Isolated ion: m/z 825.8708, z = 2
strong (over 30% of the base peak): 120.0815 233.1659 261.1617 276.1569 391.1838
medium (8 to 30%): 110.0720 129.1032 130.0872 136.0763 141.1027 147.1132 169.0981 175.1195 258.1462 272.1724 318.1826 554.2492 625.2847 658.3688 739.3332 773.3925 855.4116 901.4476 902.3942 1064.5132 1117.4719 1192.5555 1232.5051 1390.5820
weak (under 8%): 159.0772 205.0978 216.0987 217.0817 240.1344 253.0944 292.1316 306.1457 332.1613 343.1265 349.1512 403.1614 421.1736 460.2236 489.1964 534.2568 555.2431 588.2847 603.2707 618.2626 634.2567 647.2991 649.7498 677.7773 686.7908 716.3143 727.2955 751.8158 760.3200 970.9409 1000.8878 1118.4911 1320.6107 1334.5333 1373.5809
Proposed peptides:
1) IFGTDSQYNAYN(+0.98)EK (confident, 99%)
Mods: deamidation on N12
Mass error: +3.7 ppm
Explained intensity: 73%
Protein: Methylsterol monooxygenase 1 (MSMO1, Q15800)
Protein's organism: Homo sapiens
Observed mass: 1649.727 Da
Residues whose order the peaks leave open: I1-F2, S6-Q7
Peak identities: 233.1659 is a2, 120.0815 is F immonium, 391.1838 is y3, 276.1569 is y2, 261.1617 is b2, 258.1462 is y2-H2O, 554.2492 is y4, 739.3332 is y6, 1390.5820 is y12, 902.3942 is y7, 136.0763 is Y immonium, 129.1032 is y1-H2O, 147.1132 is y1, 1232.5051 is y10, 318.1826 is b3, 625.2847 is y5, 130.0872 is y1-NH3, 216.0987 is int. SQ, 421.1736 is int. FGTD, 159.0772 is int. GT, 534.2568 is b5, 205.0978 is int. FG, 760.3200 is y13-H2O++, 349.1512 is int. YNA, 306.1457 is int. FGT, 292.1316 is int. QY, 217.0817 is int. TD, 686.7908 is y12-H2O++

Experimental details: Sample species: Homo sapiens. The proteins underwent trypsin digestion. Fragmentation type: HCD.